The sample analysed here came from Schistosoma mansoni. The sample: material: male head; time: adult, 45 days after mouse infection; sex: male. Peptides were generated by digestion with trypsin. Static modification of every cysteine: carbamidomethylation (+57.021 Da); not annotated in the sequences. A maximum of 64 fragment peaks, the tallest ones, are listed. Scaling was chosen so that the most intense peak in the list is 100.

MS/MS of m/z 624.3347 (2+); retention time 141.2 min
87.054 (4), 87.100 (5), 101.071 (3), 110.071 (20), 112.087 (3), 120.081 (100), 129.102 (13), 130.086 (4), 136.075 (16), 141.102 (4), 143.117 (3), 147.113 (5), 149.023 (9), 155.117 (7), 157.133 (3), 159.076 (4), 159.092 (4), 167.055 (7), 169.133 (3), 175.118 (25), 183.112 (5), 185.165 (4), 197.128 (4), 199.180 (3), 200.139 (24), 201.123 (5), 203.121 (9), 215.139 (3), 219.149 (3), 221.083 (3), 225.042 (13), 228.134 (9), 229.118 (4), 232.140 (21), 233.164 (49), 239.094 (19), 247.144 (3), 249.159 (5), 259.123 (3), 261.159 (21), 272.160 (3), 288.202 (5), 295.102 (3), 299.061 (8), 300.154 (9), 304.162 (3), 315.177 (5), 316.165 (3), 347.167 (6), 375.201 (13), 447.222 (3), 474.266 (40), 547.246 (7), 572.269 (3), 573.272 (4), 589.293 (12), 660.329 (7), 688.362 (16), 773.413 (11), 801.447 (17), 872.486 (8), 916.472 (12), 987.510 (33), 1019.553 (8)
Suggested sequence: FLADLVDGLER, 0.99
Elemental formula: C56H90N14O18; Calculated monoisotopic mass: 1246.6558 Da; Error: -0.7 ppm
Matched peaks: 112.087 -> imm. R-NH3, 120.081 -> imm. F, 175.118 -> y1, 201.123 -> int. DL-CO, 229.118 -> int. DL, 233.164 -> a2, 261.159 -> b2, 300.154 -> int. LAD, 304.162 -> y2, 447.222 -> b4, 474.266 -> y4, 572.269 -> y5-NH3, 589.293 -> y5, 688.362 -> y6, 801.447 -> y7, 916.472 -> y8, 987.510 -> y9